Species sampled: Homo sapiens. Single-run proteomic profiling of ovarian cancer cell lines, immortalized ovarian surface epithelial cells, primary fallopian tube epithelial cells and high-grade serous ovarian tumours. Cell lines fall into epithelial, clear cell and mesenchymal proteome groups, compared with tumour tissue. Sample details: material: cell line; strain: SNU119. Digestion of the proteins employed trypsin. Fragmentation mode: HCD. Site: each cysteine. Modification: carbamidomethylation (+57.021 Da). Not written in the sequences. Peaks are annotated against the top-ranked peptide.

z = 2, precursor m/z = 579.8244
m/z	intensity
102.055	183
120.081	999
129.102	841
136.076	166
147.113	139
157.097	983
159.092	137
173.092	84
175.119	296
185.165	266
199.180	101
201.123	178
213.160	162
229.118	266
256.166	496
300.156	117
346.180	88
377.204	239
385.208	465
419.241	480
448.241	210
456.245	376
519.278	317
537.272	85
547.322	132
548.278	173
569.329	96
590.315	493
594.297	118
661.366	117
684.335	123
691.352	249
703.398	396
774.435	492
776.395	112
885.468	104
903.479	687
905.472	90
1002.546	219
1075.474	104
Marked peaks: 147.113 = y(1) +K; 377.204 = y(3) +TE; 448.241 = y(4) +A; 519.278 = y(5) +A; 590.315 = y(6) +A; 703.398 = y(7) +L; 774.435 = y(8) +A; 903.479 = y(9) +E; 1002.546 = y(10) +V; 157.097 = b(1) +[+43.0058]-L; 256.166 = b(2) +V; 385.208 = b(3) +E; 456.245 = b(4) +A; 569.329 = b(5) +L; 885.468 = y(9)-H2O; 129.102 = a(1); 173.092 = internal AT; 201.123 = internal VE-CO; 229.118 = internal VE; 300.156 = internal VEA; 102.055 = imm. E
Suggested sequence: [+43.0058]-LVEALAAATEK
Certainty: high, 99%
Theoretical neutral mass: 1157.6292 Da
Backbone bonds with an ion: 9 of 10
Taxon: Homo sapiens
Precursor neutral mass: 1157.634 Da
Stretches of unproven order: T9-E10